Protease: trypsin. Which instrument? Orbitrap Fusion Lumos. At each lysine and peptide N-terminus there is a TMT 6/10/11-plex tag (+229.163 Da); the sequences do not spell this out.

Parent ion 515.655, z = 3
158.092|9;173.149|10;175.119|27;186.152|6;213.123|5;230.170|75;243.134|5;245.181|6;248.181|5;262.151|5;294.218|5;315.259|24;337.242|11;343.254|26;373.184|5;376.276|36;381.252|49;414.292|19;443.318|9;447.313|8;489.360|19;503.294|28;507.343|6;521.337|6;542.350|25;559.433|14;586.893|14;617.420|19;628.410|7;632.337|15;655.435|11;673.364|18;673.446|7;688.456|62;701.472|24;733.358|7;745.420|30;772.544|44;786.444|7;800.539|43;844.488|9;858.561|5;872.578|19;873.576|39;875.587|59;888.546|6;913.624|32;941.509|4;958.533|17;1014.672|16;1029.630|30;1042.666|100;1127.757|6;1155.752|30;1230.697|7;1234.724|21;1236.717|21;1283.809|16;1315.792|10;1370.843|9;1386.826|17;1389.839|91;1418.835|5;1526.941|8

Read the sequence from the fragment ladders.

With m/z 515.655 and charge 3+, the precursor has a neutral mass of 1543.943 Da.

Reading the y ions from the C-terminus, with water plus a proton (19.018) as the start:
y1 175.119: +156.101 = R
y2 262.151: +87.032 = S
y4 503.294: +241.143 = a gap that may be L/I + Q (this step gives no order)
y5 632.337: +129.043 = E
y6 745.420: +113.083 = L/I
y7 844.488: +99.068 = V
y8 958.533: +114.045 = N
MH+ minus the last y ion: 586.42 = K(+229.16) with the terminal +229.16

b ions read from the N-terminal end; the starting point is a proton (1.007):
b2 701.472: +700.465 = a gap that may be K(+229.16) + N, after taking off the terminal +229.16 (this step gives no order)
b3 800.539: +99.067 = V
b4 913.624: +113.085 = L/I
b5 1042.666: +129.042 = E
b6 1155.752: +113.086 = L/I
b7 1283.809: +128.057 = Q
b8 1370.843: +87.034 = S
End of the b ladder to MH+ - H2O: 156.10 = R

KNVLELQSR matches; calculated mass 1543.945 Da. The steps do not tell L from I, so the letters chosen there are not shown by the ladders.

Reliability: almost certain
Peak annotations: 158.092 y1-NH3, 175.119 y1, 230.170 cleaved tag, 262.151 y2, 294.218 b1++, 373.184 y3-NH3, 503.294 y4, 559.433 a1, 632.337 y5, 701.472 b2, 745.420 y6, 772.544 a3, 800.539 b3, 844.488 y7, 913.624 b4, 941.509 y8-NH3, 958.533 y8, 1014.672 a5, 1042.666 b5, 1127.757 a6, 1155.752 b6, 1283.809 b7, 1370.843 b8